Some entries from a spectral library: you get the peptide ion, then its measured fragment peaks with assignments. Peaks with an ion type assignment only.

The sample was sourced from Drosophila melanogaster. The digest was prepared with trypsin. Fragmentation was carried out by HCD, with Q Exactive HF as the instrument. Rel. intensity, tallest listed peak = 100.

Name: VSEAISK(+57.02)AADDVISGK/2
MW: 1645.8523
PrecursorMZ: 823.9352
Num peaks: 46
129.103 32 y1-H2O
130.086 11 y1-NH3
147.113 19 y1
159.077 5 AD-CO internal
159.113 8 a2
169.097 14 b2-H2O
186.124 16 y2-H2O
187.072 11 AD internal
187.108 20 b2
201.087 8 EA internal
204.135 38 y2
273.156 8 y3-H2O
288.119 38 SEA internal
291.167 100 y3
298.139 28 b3-H2O
316.150 17 b3
359.192 10 a4
369.178 9 b4-H2O
387.188 68 b4
401.207 16 SEAI internal
404.251 33 y4
472.281 10 a5
500.273 9 b5
503.320 19 y5
530.789 4 y10^2
574.304 13 y11^2
618.348 18 y6
630.844 10 y12^2
666.367 13 y13^2
730.884 11 y14^2
733.373 14 y7
774.404 19 y15^2
804.414 41 y8
814.937 11 precursor-H2O^2
843.463 15 b8
857.440 16 y9-H2O
875.451 60 y9
1029.526 9 b10
1060.566 27 y10
1129.592 10 y11-H2O
1144.551 26 b11
1147.599 85 y11
1243.617 19 b12
1260.679 21 y12
1331.731 10 y13
1356.711 10 b13
Assignment confidence: 90%

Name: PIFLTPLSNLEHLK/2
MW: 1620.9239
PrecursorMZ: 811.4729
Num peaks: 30
120.081 44 imm. F
129.103 13 y1-H2O
130.087 3 y1-NH3
147.113 11 y1
183.149 85 a2
201.124 3 LS internal
211.144 85 b2
215.138 3 LT internal
233.165 17 IF-CO internal
243.133 3 LE internal
251.149 4 HL internal
261.159 15 IF internal
312.190 4 LTP internal
344.196 4 FLT-H2O internal
358.212 63 b3
362.209 4 FLT internal
397.257 15 y3
443.303 11 a4
471.295 17 b4
525.803 6 y9^2
526.302 14 y4
554.333 6 b5-H2O
572.345 6 b5
576.326 4 y10^2
639.389 5 y5
840.458 11 y7
1050.598 100 y9
1151.642 29 y10
1264.738 20 y11
1411.788 24 y12
Assignment confidence: 99%

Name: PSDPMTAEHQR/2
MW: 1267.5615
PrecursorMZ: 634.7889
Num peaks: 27
104.053 5 imm. M
157.097 21 a2
167.081 5 b2-H2O
175.120 10 y1
185.092 19 b2
201.106 12 PM-CO internal
213.087 2 DP internal
229.100 7 PM internal
282.108 29 b3-H2O
300.119 48 b3
303.178 7 y2
330.148 4 PMT internal
436.705 5 y7^2
440.236 20 y3
476.229 9 y8-H2O^2
485.233 43 y8^2
542.746 8 y9^2
569.281 10 y4
586.262 2 y10^2
640.318 23 y5
741.365 41 y6
872.407 17 y7
951.446 2 y8-H2O
952.435 7 y8-NH3
969.458 100 y8
1084.486 12 y9
1171.511 18 y10
Assignment confidence: 99%

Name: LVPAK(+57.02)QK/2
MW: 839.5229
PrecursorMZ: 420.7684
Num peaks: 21
70.066 23 imm. P
72.082 22 imm. V
84.045 1 imm. Q-NH3
84.081 7 imm. K-NH3
86.097 40 imm. L/I
129.102 10 y1-H2O
130.087 1 y1-NH3
141.102 7 PA-CO internal
147.113 7 y1
169.097 5 PA internal
185.165 71 a2
213.160 14 b2
258.145 1 y2-NH3
275.171 1 y2
306.181 2 y5-NH3^2
314.693 100 y5^2
354.213 6 PAK(+57.02) internal
460.292 8 y3
482.273 6 PAK(+57.02)Q internal
531.326 8 y4
628.379 22 y5
Assignment confidence: 90%

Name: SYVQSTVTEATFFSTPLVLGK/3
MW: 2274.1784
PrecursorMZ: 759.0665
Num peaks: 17
201.124 8 TV internal
204.134 12 y2
211.144 8 PL internal
223.108 100 a2
228.134 9 VQ internal
251.103 61 b2
310.214 12 PLV internal
317.219 39 y3
416.288 12 y4
478.232 13 b4
626.432 57 y6
727.476 10 y7
747.368 11 b7-H2O
814.505 48 y8
961.575 72 y9
1108.634 14 y10
1209.689 9 y11
Assignment confidence: 99%